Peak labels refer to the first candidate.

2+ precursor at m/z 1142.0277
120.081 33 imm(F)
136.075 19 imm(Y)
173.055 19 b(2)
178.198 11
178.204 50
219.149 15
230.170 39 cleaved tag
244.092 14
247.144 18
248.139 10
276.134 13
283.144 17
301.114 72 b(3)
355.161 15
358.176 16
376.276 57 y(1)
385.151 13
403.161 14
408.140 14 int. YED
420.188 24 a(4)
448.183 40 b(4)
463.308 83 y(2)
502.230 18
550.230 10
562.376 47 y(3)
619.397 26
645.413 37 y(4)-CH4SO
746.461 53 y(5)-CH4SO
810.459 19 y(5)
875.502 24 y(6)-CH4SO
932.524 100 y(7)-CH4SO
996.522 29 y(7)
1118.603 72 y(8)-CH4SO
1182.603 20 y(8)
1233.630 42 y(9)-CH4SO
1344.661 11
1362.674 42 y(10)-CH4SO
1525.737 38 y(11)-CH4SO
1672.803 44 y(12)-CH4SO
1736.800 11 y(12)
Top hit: GDQFVFYEDWGETM(ox)VSK(tmt)
Confidence: high
Modified residues: oxidation on M14 and a TMT 6/10/11-plex tag on K17
Formula: C101[13C]4H148N21[15N]O33S
Precursor mass error: +0.2 ppm
Intensity explained: 78%
From protein: Acylamino-acid-releasing enzyme (Apeh, Q8R146)
Protein positions: 203-219
Protein's organism: Mus musculus
Measured neutral mass: 2282.041 Da
Residues the ladder does not order: G1-D2, F6-D9, G11-E12, T13-M14

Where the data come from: The sample analysed here came from Mus musculus. The sample: run type: fraction series; material: liver; genotype: Hlcs floxed; time: 24 h fasted; tmt mix: eGFP-injected control and iCre-injected Hlcs liver knockout; fraction: 19. The proteins had been digested by trypsin. Instrument: Orbitrap Fusion Lumos; fragmentation: HCD.